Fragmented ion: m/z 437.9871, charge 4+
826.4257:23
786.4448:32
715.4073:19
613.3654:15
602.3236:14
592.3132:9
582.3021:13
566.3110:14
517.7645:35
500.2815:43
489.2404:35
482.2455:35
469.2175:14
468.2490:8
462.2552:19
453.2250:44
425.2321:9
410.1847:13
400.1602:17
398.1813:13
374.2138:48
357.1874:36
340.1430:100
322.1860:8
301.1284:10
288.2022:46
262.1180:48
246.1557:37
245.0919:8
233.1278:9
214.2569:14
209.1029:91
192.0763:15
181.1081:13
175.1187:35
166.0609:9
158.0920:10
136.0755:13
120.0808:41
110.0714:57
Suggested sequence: AHMLLPYHALIDQAR - secure, 99%
Molecular formula: C79H125N23O20S
Monoisotopic mass: 1747.9192 Da
Precursor mass error: +0.1 ppm
Bond coverage: 12 of 14
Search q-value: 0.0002
Precursor neutral mass: 1747.919 Da
Explained peaks:
imm. H: 110.0714
imm. Y: 136.0755
y1-NH3: 158.0920
y1: 175.1187
a2: 181.1081
b2: 209.1029
y2: 246.1557
int YH: 301.1284
int HAL: 322.1860
b3: 340.1430
y3-NH3: 357.1874
y3: 374.2138
int PYH: 398.1813
a4: 425.2321
b4: 453.2250
y8(2+): 462.2552
int PYHA: 469.2175
b8(2+): 482.2455
y4: 489.2404
b9(2+): 517.7645
b5: 566.3110
int PYHAL: 582.3021
y10(2+): 592.3132
y5: 602.3236
y6: 715.4073
y7: 786.4448
b7: 826.4257

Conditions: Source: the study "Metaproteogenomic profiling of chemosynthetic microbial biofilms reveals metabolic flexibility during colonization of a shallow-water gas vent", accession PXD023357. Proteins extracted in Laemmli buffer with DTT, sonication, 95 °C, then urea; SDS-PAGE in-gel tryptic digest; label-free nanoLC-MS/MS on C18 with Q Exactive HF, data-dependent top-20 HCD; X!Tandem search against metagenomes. Enzymatic digestion was performed using trypsin.